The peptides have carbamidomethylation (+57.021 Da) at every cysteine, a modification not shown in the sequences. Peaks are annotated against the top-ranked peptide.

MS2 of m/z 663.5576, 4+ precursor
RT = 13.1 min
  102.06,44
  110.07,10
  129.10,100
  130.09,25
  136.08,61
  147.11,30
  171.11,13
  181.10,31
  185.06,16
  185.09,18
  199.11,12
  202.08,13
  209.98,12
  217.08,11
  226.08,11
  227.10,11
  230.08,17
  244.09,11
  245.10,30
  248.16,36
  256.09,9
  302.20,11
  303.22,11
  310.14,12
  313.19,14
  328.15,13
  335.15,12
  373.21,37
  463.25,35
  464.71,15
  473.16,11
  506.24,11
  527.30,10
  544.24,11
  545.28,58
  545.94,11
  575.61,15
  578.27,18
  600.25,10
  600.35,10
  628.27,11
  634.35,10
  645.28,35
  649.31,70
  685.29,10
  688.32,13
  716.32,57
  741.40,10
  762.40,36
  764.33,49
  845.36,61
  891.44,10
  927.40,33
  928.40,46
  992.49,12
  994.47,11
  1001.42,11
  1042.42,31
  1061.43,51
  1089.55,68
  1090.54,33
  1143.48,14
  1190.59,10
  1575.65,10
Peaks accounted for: [(147.11, "y1"), (248.16, "y2"), (506.24, "y4"), (634.35, "y5"), (762.40, "y7"), (891.44, "y8"), (992.49, "y9"), (1089.55, "y10"), (545.28, "y10^2"), (1190.59, "y11"), (230.08, "b2"), (473.16, "b4"), (928.40, "b8"), (464.71, "b8^2"), (129.10, "y1-18"), (130.09, "y1-17"), (688.32, "y13-17^2"), (202.08, "a2"), (310.14, "int. PTE-18"), (328.15, "int. PTE"), (102.06, "imm. E")]
Assignment: NDQDKPTEPM[Oxidation]STTTPTEGAKEETK (confidence 0.99)
Chemical formula: C107H175N29O47S; Theoretical neutral mass: 2650.1916 Da; Cleavages seen: 12 of 23; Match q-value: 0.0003; Protein's organism: Phaeodactylum tricornutum

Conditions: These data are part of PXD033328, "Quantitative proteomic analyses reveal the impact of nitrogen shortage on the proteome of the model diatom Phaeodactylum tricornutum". Species sampled: Phaeodactylum tricornutum. Recorded for this sample: strain: Pt1 CCMP2561; material: cells; time: 7 days. Proteins were proteolysed with trypsin. Recorded with HCD fragmentation (instrument: Q Exactive HF).